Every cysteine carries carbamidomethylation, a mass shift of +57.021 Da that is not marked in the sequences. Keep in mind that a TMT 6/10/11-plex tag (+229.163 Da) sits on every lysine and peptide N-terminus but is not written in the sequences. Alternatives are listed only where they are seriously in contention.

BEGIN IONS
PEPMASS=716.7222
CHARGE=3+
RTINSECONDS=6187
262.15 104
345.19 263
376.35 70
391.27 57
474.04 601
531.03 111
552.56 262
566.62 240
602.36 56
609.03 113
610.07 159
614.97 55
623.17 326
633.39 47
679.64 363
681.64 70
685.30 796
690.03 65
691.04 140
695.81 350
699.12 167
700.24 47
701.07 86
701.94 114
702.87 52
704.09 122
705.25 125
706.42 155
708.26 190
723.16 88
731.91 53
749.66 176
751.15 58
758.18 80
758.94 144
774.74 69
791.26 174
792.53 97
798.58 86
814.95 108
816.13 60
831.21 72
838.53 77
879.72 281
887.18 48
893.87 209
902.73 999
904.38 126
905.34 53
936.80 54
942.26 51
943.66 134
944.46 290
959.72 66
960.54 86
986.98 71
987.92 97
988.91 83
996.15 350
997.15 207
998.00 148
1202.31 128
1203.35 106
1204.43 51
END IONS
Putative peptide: N(deam)EKDNALLSAIEESR
ID confidence: 0.80
Alternative assignments: NEKDN(deam)ALLSAIEESR (prob. 0.15)
From protein: Nuclear pore complex protein Nup93 (NUP93, Q8N1F7)
Position in protein: 104-118
Species: Homo sapiens
Observed mass: 2147.145 Da
Ion assignments, taking the likeliest candidate:
m/z 262.15: y2
m/z 391.27: y3
m/z 633.39: y5
m/z 704.09: y6
m/z 791.26: y7
m/z 904.38: y8
m/z 1202.31: y11
m/z 902.73: y14++
m/z 345.19: b1
m/z 474.04: b2
m/z 831.21: b3
m/z 531.03: b5++
m/z 623.17: b7++
m/z 679.64: b8++
m/z 723.16: b9++
m/z 758.18: b10++
m/z 814.95: b11++
m/z 879.72: b12++
m/z 944.46: b13++
m/z 987.92: b14++
m/z 905.34: y8 iso1
m/z 1203.35: y11 iso1

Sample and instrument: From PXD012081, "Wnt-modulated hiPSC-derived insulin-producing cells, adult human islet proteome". This one is from Homo sapiens. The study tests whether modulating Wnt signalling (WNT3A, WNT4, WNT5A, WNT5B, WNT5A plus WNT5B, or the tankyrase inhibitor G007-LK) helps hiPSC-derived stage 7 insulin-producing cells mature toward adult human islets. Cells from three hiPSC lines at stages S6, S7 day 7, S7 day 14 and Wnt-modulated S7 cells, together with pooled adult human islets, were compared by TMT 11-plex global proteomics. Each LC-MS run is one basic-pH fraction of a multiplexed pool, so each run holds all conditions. Recorded for this sample: run type: fraction series; material: hiPSC-derived pancreatic endocrine cells and adult pancreatic islets (mixed in TMT pool); extract: basic pH reversed-phase peptide fraction. Peptides were generated by digestion with trypsin. Measured on Orbitrap Fusion (CID). Fragments were measured at unit resolution, so match them within 0.5 m/z.